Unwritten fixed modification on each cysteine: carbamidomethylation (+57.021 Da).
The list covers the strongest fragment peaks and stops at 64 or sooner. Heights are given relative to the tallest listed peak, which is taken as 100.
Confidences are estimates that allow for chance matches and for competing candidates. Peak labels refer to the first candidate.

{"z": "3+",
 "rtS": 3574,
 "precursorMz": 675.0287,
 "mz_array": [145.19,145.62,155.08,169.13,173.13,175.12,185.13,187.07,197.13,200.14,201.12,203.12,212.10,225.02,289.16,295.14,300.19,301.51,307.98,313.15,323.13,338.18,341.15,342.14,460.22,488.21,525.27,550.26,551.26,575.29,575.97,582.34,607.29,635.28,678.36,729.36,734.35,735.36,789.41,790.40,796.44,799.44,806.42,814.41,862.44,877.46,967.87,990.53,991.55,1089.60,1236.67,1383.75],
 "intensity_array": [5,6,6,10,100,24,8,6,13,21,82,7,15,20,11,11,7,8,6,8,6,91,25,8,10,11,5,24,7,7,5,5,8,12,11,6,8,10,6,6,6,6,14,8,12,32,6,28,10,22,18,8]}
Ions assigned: 175.12 [y(1)], 338.18 [y(2)], 550.26 [y(4)], 678.36 [y(5)], 806.42 [y(6)], 877.46 [y(7)], 990.53 [y(8)], 1089.60 [y(9)], 1236.67 [y(10)], 1383.75 [y(11)], 862.44 [y(15)^2], 201.12 [b(2)], 300.19 [b(3)], 173.13 [a(2)], 155.08 [int(PG)], 169.13 [int(VP-28)], 185.13 [int(LA)], 187.07 [int(GE)], 197.13 [int(VP)], 212.10 [int(PGG)], 295.14 [int(FF)], 341.15 [int(PGGE)], 488.21 [int(PGGEF)], 635.28 [int(PGGEFF)]
Best hit: SLVPGGEFFVLAQKPDYR
How sure: 99%
Next best: none found
Mods: none
Chemical formula: C95H143N23O26
Matched intensity: 72%
Backbone bonds with an ion: 12 of 17
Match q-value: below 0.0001
Observed mass: 2022.064 Da
Order taken from the database: S1-L2, P4-E7, P15-D16

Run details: The sample derives from Streptomyces peucetius subsp. caesius. The protease here was trypsin. Tandem mass spectra were obtained on Q Exactive HF by means of HCD fragmentation.